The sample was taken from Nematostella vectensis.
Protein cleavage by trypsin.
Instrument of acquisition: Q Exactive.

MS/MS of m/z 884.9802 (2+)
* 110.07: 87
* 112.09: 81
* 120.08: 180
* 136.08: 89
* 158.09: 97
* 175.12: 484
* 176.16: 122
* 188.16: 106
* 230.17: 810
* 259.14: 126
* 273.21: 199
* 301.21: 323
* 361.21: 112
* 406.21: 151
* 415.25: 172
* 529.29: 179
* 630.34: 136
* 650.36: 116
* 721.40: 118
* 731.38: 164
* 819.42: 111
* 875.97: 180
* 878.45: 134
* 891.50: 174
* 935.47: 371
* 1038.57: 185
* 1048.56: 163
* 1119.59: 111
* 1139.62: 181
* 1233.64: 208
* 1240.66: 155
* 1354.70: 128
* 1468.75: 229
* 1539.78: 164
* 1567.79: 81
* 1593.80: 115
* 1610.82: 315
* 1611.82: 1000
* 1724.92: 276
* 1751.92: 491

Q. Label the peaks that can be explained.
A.
y1 175.12
y6 650.36
y7 721.40
y9 891.50
y10 1038.57
y11 1139.62
y12 1240.66
y13 1354.70
y14 1468.75
b1 301.21
b2 415.25
b3 529.29
b4 630.34
b5 731.38
b6 878.45
b7 935.47
b8 1048.56
b9 1119.59
b11 1233.64
y1-17 158.09
y2-17 259.14
y3-17 406.21
a1 273.21
precursor-18(2+) 875.97
immonium R-17 112.09
immonium F 120.08
whole tag 230.17

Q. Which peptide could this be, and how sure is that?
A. (tmt)-ANNTTFGLAGGIFTR
Estimated confidence: very high, 99%

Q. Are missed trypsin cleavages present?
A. None present.